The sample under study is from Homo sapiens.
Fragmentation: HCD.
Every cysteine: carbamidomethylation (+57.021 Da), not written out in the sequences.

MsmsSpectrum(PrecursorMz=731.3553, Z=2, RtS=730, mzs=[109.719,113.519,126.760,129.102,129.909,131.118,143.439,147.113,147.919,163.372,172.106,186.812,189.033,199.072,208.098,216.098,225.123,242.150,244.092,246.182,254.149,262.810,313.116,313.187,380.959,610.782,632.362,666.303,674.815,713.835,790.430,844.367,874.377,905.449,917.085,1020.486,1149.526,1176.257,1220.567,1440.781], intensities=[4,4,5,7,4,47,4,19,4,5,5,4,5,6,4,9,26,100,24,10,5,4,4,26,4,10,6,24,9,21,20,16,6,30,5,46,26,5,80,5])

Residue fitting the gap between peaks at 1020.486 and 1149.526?
With a residue mass of 129.043, glutamate (E) matches the gap of 129.040.

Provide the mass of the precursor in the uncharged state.
1460.696 Da, the result of (m/z minus 1.00728) times 2.

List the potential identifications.
LQAEN(+0.98)DASKEEVK, probability 0.99

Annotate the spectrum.
y1-H2O 129.10 | y1 147.11 | b2-NH3 225.12 | b2 242.15 | y2 246.18 | b3 313.19 | y11 2+ 610.78 | y5 632.36 | y12-NH3 2+ 666.30 | y12 2+ 674.82 | y7 790.43 | y8 905.45 | y9 1020.49 | y10 1149.53 | y11 1220.57

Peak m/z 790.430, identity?
m/z 790.430 is identified as y7, representing the last 7 residues (ASKEEVK), charge 1+.

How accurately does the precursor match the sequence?
The mass error is -2.3 ppm, as the calculated m/z is 731.3570.

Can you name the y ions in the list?
y1, y2, y5, y7, y8, y9, y10, y11 and y12.